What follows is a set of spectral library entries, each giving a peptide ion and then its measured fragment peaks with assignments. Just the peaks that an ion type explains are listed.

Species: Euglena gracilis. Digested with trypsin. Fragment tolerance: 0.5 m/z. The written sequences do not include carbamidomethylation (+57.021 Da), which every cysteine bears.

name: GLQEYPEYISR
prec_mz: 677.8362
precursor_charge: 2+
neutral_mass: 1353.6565
mass: [299.1,375.2,400.2,411.1,428.2,583.8,591.2,592.8,747.4,764.4,765.4,817.4,927.4,1056.5]
relInt: [16,8,9,5,17,22,8,18,6,100,54,5,16,21]
annotation: ["b(3)","y(3)","a(4)","b(4)-NH3","b(4)","y(9)-H2O++","b(5)","y(9)++","y(6)-NH3","y(6)","y(6) isotope","b(7)","y(7)","y(8)"]
Estimated confidence: very strong, 99%

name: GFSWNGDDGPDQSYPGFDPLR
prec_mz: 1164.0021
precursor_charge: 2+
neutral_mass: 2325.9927
mass: [385.2,460.2,500.3,592.2,649.2,704.4,747.2,764.3,801.4,879.3,925.4,936.3,964.5,965.5,1018.4,1051.5,1052.4,1155.0,1179.6,1346.6,1508.6,1526.6,1527.6]
relInt: [31,6,11,9,4,7,4,7,100,24,12,4,11,8,21,18,4,24,4,3,3,9,3]
annotation: ["y(3)","b(4)-H2O","y(4)","b(5)","b(6)","y(6)","b(7)-NH3","b(7)","y(7)","b(8)","y(17)++","b(9)","y(8)","y(8) isotope","y(18)++","y(9)","y(9) isotope","precursor-H2O++","y(10)","b(13)-NH3","b(14)-H2O","b(14)","b(14) isotope"]
Estimated confidence: very strong, 99%